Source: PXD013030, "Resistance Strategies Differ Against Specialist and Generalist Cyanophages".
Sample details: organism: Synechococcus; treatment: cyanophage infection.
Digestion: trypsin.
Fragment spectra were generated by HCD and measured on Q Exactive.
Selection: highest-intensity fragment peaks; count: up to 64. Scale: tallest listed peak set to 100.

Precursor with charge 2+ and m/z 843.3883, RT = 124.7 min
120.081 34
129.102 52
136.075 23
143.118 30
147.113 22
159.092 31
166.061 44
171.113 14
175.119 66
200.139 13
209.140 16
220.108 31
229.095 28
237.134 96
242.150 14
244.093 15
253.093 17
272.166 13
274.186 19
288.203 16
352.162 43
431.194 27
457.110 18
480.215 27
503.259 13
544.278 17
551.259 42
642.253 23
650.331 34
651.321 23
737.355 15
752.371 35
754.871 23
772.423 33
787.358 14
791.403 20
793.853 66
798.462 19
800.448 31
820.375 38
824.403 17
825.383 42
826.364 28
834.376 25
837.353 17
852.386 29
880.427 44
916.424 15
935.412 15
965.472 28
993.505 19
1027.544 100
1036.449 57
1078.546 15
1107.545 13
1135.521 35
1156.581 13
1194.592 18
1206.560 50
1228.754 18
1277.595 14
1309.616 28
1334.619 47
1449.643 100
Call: VHDGAAVTDWMAQER [secure]
PTMs: none | Calculated monoisotopic mass: 1684.7628 Da | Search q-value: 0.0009 | Termini: one end was not made by the enzyme | Order not shown by the fragments: W10-M11, A12-E14
Peaks accounted for: {"internal AV-CO": 143.118, "immonium W": 159.092, "internal AV": 171.113, "y1": 175.119, "a2": 209.140, "b2": 237.134, "internal AAV": 242.150, "internal DGA": 244.093, "internal HD": 253.093, "b3": 352.162, "b5": 480.215, "y4": 503.259, "b6": 551.259, "b7": 650.331, "y14++": 793.853, "y6": 820.375, "p-H2O++": 834.376, "y7": 935.412, "y8": 1036.449, "y9": 1135.521, "y10": 1206.560, "y11": 1277.595, "y12": 1334.619, "y13": 1449.643}